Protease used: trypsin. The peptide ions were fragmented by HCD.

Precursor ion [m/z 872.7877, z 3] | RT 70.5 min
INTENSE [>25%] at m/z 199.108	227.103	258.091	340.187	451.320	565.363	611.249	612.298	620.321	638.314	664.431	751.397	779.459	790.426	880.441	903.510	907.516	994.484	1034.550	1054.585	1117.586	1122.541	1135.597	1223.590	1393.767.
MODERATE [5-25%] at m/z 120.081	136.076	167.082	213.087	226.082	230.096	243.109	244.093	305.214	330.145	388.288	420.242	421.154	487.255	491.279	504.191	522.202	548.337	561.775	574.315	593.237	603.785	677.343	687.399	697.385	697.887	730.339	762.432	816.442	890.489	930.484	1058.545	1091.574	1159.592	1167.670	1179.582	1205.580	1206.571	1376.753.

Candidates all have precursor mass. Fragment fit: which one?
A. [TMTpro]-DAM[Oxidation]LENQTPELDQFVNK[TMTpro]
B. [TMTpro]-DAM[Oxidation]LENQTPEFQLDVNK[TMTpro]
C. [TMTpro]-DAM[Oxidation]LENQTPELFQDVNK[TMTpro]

[TMTpro]-DAM[Oxidation]LENQTPELFQDVNK[TMTpro], choice C.

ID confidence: confident
Peak assignments: immonium F 120.081; int TP 199.108; int EN-H2O 226.082; int PE 227.103; int NQ 243.109; int EN 244.093; tag ion 305.214; int PEL 340.187; b1 420.242; y1 451.320; int PELF 487.255; b2 491.279; y2-NH3 548.337; y2 565.363; b3-CH4SO 574.315; b3 638.314; y3 664.431; b4-CH4SO 687.399; y9++ 697.385; y9++ iso1 697.887; int PELFQD 730.339; b4 751.397; y4-NH3 762.432; y4 779.459; b5-CH4SO 816.442; b5 880.441; y5-NH3 890.489; y5 907.516; b6-CH4SO 930.484; b6 994.484; y6 1054.585; b7-CH4SO 1058.545; b7 1122.541; b8-CH4SO 1159.592; y7 1167.670; b8-H2O 1205.580; b8-NH3 1206.571; b8 1223.590; y9 1393.767